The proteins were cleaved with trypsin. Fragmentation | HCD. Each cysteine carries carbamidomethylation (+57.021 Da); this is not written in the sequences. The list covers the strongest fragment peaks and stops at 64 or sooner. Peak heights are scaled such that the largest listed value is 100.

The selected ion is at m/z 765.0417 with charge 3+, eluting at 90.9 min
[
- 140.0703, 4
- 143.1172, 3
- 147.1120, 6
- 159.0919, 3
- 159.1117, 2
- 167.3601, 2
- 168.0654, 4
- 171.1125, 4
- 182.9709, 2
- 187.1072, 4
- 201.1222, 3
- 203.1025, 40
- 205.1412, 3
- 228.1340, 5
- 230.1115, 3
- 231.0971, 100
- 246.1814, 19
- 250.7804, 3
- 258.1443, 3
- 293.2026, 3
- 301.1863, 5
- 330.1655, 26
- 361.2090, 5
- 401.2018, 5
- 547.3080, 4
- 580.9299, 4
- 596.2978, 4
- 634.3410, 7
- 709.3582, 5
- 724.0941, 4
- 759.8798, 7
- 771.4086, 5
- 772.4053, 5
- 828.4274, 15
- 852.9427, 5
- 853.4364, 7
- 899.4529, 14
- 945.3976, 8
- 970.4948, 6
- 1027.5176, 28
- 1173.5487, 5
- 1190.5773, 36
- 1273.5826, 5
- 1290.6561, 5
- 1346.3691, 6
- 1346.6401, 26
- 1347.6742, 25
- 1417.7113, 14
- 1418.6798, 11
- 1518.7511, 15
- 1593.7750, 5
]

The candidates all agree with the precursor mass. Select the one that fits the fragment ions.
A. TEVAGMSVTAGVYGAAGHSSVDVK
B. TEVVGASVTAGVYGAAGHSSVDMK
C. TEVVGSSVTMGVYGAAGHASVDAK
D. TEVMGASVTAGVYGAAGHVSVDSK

Best fit: A

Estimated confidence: 99%
Fragment annotation: y1 = 147.11, y2 = 246.18, y3 = 361.21, y5 = 547.31, y6 = 634.34, y7 = 771.41, y8 = 828.43, y9 = 899.45, y10 = 970.49, y11 = 1027.52, y12 = 1190.58, y15 = 1417.71, y15^2 = 709.36, y16 = 1518.75, y16^2 = 759.88, b2 = 231.10, b3 = 330.17, b4 = 401.20, y12-NH3 = 1173.55, a2 = 203.10, internal VA-CO = 143.12, internal SV-CO = 159.11, internal VA = 171.11, internal SV = 187.11, internal VT = 201.12, internal VAG = 228.13, internal TAG = 230.11